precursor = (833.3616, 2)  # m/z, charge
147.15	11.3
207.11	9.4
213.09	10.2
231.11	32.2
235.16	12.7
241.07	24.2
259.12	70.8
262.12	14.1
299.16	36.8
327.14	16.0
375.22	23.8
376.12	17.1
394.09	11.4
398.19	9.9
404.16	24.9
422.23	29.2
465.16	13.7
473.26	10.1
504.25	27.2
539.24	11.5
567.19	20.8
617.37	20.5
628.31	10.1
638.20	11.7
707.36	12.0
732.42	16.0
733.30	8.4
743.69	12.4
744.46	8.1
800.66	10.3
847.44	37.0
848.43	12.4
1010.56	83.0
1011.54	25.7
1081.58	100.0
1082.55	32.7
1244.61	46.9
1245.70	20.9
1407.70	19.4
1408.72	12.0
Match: EEYYAYDDIELDK (confidence 0.99)
Elemental formula: C75H104N14O29 | Calculated monoisotopic mass: 1664.7094 Da | Precursor mass error: -0.4 ppm | Explained intensity: 80% | Bonds covered: 11 of 12 | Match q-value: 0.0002 | Protein: DNA gyrase subunit B (gyrB, B8I3R7) | Position in protein: 546-558 | Species: Ruminiclostridium cellulolyticum | Observed mass: 1664.709 Da
Peak assignments: 1081.58 = y9 | 1010.56 = y8 | 259.12 = b2 | 1244.61 = y10 | 847.44 = y7 | 1082.55 = y9 13C | 231.11 = a2 | 422.23 = b3 | 504.25 = y4 | 1011.54 = y8 13C | 404.16 = b3-H2O | 241.07 = b2-H2O | 375.22 = y3 | 1245.70 = y10 13C | 567.19 = b4-H2O | 617.37 = y5 | 1407.70 = y11 | 732.42 = y6 | 262.12 = y2 | 848.43 = y7 13C | 1408.72 = y11 13C | 638.20 = b5-H2O | 394.09 = a3 | 147.15 = y1 | 628.31 = a5 | 733.30 = y6 13C

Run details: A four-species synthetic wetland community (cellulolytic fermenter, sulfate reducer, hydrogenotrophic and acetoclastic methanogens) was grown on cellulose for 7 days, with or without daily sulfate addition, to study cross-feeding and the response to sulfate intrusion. Conditions of this sample: organism: Ruminiclostridium cellulolyticum + Desulfovibrio vulgaris + Methanospirillum hungatei + Methanosaeta concilii; strain: H10 + Hildenborough + JF-1 + GP6; material: cells (quad-culture cell pellet); medium: modified VM medium with 10 g/L cellulose. The digesting enzyme was trypsin. Fragment spectra were generated by HCD and measured on LTQ Orbitrap Elite. Fragment m/z values are accurate only to about 0.5.